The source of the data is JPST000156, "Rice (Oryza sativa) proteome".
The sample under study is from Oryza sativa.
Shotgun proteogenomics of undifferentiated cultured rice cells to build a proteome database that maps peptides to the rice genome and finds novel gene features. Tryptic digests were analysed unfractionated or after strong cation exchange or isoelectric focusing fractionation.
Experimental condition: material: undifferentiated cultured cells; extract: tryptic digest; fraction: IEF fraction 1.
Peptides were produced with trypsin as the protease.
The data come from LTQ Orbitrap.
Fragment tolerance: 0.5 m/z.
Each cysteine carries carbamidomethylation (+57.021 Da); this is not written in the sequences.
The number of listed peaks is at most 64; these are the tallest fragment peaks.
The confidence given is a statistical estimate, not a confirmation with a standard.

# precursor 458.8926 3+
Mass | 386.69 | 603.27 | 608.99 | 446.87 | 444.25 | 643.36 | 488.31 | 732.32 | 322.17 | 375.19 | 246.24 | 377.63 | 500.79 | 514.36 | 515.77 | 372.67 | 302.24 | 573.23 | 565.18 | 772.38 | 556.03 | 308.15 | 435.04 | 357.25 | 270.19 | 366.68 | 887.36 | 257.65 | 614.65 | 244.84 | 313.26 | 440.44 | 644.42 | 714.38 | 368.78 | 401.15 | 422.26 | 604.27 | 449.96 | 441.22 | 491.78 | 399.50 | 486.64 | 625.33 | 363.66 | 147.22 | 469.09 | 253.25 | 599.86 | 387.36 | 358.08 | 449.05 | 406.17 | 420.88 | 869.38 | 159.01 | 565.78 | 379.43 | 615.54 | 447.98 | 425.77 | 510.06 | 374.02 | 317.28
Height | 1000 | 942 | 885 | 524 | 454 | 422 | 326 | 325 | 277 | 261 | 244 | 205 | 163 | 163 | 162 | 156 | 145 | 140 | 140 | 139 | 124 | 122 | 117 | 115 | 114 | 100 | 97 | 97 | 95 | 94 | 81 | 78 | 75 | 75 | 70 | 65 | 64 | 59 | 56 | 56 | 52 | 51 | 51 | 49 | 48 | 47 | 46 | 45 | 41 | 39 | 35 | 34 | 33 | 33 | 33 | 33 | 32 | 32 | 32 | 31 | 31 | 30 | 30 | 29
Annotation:
- 147.22: y1
- 244.84: y4^2
- 246.24: y2
- 253.25: b2-NH3
- 257.65: b4^2
- 270.19: b2
- 302.24: y5^2
- 313.26: b5-H2O^2
- 322.17: b5^2
- 357.25: y3-H2O
- 358.08: y3-H2O+i
- 366.68: y6^2
- 375.19: y3
- 377.63: b6-H2O^2
- 386.69: b6^2
- 444.25: b7^2
- 488.31: y4
- 500.79: b8^2
- 514.36: b4
- 565.18: b9^2
- 603.27: y5
- 604.27: y5+i
- 614.65: b10^2
- 625.33: b5-H2O
- 643.36: b5
- 644.42: b5+i
- 714.38: y6-H2O
- 732.32: y6
- 772.38: b6
- 869.38: b7-H2O
- 887.36: b7
Possible sequences:
1. LREDEEDLEVK (secure)
Modified residues: none
Chemical formula: C57H95N15O24
Calculated monoisotopic mass: 1373.6674 Da
Explained intensity: 66%
Cleavages seen: 8 of 10
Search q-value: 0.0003
Protein's organism: Oryza sativa
Observed mass: 1373.656 Da